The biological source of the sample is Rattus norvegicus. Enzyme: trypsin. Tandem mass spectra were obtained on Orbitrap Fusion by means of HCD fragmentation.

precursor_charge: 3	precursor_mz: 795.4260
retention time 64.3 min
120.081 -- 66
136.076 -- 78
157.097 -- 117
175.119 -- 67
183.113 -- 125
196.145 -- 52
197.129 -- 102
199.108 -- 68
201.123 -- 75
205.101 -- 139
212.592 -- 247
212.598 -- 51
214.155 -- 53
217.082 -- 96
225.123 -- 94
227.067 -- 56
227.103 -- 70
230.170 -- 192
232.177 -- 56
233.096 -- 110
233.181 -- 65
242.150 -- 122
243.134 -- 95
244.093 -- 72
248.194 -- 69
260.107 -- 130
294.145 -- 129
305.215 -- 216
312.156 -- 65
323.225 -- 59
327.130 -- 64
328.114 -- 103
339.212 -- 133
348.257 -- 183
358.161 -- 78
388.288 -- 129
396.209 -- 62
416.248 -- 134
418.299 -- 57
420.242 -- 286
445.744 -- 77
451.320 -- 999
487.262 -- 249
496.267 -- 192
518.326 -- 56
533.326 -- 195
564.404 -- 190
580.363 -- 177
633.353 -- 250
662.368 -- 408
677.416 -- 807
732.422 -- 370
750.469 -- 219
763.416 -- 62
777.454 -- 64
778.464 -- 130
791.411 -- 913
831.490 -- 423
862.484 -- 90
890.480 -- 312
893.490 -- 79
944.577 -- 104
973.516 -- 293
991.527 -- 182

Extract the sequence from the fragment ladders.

Taking the precursor at m/z 795.4260 with its charge of 3+, we get a neutral mass of 2383.256 Da.

Take water plus a proton (19.018) as the start and read the y series from the C-terminus:
y1 451.320: +432.302 = K(+304.21)
y2 580.363: +129.043 = E
y3 677.416: +97.053 = P
y4 778.464: +101.048 = T
y5 893.490: +115.026 = D
Step from the final y ion to the whole peptide (MH+): 1490.77 = a gap that this step does not resolve

Reading from the N-terminal end, the b series starts at a proton (1.007):
b1 420.242: +419.235 = D with the terminal +304.21
b2 533.326: +113.084 = L/I
b3 662.368: +129.042 = E
b4 791.411: +129.043 = E
b5 890.480: +99.069 = V
b6 991.527: +101.047 = T

From b 991.527, y 893.490 and the neutral mass: 500.25 = a gap that this step does not resolve

Partial sequence: (tmtpro)-DLEEVT<gap 500.25>DTPEK(tmtpro). Read L as L or I.

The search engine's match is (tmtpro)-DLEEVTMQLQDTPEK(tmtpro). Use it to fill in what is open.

500.25 = MQLQ (calculated 500.242)
Peptide mass: 2383.244 Da (calculated).

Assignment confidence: confident, 99%
What each peak is: 183.113 = internal VT-H2O, 199.108 = internal TP, 201.123 = internal VT, 205.101 = internal TM-CO, 214.155 = internal QL-CO, 217.082 = internal DT, 225.123 = internal LE-H2O, 227.103 = internal PE, 233.096 = internal TM, 242.150 = internal QL, 243.134 = internal LE, 244.093 = internal QD, 260.107 = internal MQ, 305.215 = whole tag, 339.212 = y3++, 358.161 = internal EEV, 420.242 = b1, 451.320 = y1, 533.326 = b2, 580.363 = y2, 662.368 = b3, 677.416 = y3, 763.416 = a4, 778.464 = y4, 791.411 = b4, 862.484 = a5, 890.480 = b5, 893.490 = y5, 973.516 = b6-H2O, 991.527 = b6